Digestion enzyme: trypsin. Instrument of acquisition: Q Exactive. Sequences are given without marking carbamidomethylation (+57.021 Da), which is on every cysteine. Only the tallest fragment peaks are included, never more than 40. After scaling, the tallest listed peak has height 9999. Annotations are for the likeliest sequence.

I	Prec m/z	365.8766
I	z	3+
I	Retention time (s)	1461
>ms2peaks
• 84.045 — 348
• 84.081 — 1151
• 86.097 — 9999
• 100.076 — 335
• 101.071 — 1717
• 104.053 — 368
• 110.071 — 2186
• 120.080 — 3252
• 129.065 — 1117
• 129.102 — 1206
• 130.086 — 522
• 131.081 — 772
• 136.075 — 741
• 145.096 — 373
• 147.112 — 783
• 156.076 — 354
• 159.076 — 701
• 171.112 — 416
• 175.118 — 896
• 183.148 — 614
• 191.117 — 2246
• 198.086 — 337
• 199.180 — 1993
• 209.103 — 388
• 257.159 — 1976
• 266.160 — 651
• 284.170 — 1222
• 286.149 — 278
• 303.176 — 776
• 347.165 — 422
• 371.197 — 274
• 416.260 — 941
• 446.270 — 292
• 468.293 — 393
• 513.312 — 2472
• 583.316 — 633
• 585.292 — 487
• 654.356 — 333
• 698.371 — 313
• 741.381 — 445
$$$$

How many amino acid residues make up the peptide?
11 amino acid residues.

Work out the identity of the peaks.
147.11 y1
284.17 y2
468.29 y4
583.32 y5
654.36 y6
741.38 y7
371.20 y7(2+)
129.10 y1-H2O
130.09 y1-NH3
266.16 y2-H2O
199.18 a2
101.07 internal GA-CO
129.07 internal GA
131.08 internal AS-CO
159.08 internal AS
171.11 internal IG
84.08 K-NH3 immonium
86.10 L/I immonium
110.07 H immonium

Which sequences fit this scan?
LIGASADAIHK [0.98]